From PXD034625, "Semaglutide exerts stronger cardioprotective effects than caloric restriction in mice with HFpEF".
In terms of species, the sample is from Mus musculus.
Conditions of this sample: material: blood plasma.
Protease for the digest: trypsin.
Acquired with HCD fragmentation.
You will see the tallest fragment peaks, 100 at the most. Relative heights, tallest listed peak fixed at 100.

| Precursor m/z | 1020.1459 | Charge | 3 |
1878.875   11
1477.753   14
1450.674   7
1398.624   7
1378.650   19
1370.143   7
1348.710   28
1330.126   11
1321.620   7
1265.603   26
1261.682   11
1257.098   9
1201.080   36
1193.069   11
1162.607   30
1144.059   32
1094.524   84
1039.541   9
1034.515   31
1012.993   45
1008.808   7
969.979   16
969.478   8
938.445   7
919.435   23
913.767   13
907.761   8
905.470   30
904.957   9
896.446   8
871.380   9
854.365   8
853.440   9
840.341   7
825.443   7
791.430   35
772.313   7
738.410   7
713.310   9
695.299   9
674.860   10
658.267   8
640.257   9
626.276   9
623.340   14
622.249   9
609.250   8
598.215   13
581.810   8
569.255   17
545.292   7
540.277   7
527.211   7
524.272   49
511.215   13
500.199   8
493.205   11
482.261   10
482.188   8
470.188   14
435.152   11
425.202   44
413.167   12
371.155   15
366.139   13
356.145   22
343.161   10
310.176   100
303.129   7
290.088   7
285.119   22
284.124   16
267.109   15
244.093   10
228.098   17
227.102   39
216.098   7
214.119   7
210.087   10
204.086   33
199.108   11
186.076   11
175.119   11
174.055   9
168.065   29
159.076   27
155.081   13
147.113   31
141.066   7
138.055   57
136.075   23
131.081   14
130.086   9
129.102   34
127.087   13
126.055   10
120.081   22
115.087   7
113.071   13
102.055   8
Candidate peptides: {"GTSGPEENVYSEW[Dioxidation]LESVKENPAVVDYK": "85%"}
Theoretical neutral mass: 3057.4091 Da
Matched intensity: 72%
Bond coverage: 23 of 26
Residues the ladder does not order: G1-T2, W13-L14, P21-A22
Marked peaks: 147.113: y1 +K, 310.176: y2 +Y, 425.202: y3 +D, 524.272: y4 +V, 623.340: y5 +V, 791.430: y7 +PA, 905.470: y8 +N, 1034.515: y9 +E, 1162.607: y10 +K, 581.810: y10(2+), 1261.682: y11 +V, 1348.710: y12 +S, 674.860: y12(2+), 1477.753: y13 +E, 904.957: y15(2+) +W[Dioxidation]L, 969.478: y16(2+) +E, 1012.993: y17(2+) +S, 1094.524: y18(2+) +Y, 1144.059: y19(2+) +V, 1201.080: y20(2+) +N, 1265.603: y21(2+) +E, 1330.126: y22(2+) +E, 1378.650: y23(2+) +P, 938.445: y24(3+) +G, 1450.674: y25(2+) +S, 159.076: b2 +GT, 303.129: b4 +SG, 658.267: b7 +PEE, 772.313: b8 +N, 871.380: b9 +V, 129.102: y1-H2O, 130.086: y1-NH3, 896.446: y15-NH3(2+), 1257.098: y21-NH3(2+), 1321.620: y22-NH3(2+), 1370.143: y23-NH3(2+), 141.066: b2-H2O, 228.098: b3-H2O, 285.119: b4-H2O, 511.215: b6-H2O, 640.257: b7-H2O, 131.081: a2, 127.087: internal GP-CO, 155.081: internal GP, 199.108: internal PE-CO, 214.119: internal NV, 216.098: internal EN-CO, 227.102: internal PE, 244.093: internal EN, 284.124: internal GPE, 343.161: internal ENV, 356.145: internal PEE, 371.155: internal SGPE, 413.167: internal GPEE, 435.152: internal SEW[Dioxidation], 470.188: internal PEEN, 482.261: internal PAVVD, 569.255: internal PEENV, 598.215: internal YSEW[Dioxidation], 102.055: imm E, 136.075: imm Y, 969.979: y16(2+) iso1